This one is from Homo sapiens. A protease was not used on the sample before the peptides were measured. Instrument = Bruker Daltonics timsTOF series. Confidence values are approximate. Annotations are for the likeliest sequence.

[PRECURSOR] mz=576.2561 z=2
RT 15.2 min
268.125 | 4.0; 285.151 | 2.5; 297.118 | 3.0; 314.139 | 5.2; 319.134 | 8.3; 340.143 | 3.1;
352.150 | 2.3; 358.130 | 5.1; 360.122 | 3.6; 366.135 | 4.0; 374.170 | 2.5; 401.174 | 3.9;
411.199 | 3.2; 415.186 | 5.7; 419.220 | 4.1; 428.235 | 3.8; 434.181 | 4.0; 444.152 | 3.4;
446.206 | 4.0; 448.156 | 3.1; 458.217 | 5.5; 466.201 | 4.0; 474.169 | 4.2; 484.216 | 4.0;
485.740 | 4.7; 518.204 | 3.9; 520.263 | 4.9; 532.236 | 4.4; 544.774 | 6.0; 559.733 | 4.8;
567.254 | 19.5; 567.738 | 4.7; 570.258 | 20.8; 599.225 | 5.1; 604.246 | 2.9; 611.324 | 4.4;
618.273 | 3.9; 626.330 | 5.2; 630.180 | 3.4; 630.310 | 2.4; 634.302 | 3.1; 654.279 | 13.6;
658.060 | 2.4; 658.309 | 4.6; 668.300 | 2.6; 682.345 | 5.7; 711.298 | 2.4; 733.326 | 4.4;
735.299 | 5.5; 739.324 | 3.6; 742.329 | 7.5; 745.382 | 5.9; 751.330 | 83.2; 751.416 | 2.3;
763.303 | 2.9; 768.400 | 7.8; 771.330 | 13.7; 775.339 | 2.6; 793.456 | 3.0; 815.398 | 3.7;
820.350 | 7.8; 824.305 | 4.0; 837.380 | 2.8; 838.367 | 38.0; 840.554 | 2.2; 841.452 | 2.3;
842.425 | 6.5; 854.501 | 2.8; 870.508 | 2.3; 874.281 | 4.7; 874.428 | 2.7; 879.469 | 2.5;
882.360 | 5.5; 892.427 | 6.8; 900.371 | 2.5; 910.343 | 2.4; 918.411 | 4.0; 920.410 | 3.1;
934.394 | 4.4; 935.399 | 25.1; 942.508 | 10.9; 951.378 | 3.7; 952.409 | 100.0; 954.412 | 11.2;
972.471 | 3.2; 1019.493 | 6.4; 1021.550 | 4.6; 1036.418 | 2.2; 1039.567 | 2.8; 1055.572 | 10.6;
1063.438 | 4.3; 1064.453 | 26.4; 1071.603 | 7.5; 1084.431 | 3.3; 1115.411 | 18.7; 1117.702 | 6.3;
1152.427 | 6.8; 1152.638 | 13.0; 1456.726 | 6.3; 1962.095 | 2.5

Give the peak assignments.
- 297.118: b3-NH3
- 314.139: b3
- 319.134: y2
- 401.174: b4
- 466.201: y3
- 532.236: y9-NH3++
- 567.254: y4
- 567.738: precursor-NH3++
- 570.258: int(PSTFH)
- 654.279: y5
- 668.300: b7-H2O
- 733.326: y6-H2O
- 751.330: y6
- 820.350: y7-H2O
- 838.367: y7
- 934.394: y8-H2O
- 935.399: y8-NH3
- 952.409: y8
- 1063.438: y9-NH3

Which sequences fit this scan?
AQNSPSTFHY (99%)

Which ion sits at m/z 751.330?
m/z 751.330 is assigned as y6, that is, the last 6 residues (PSTFHY), charge 1+.

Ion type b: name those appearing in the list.
b3 and b4.

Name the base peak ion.
The annotation at m/z 952.409 is y8, which stands for the last 8 residues (NSPSTFHY), charge 1+.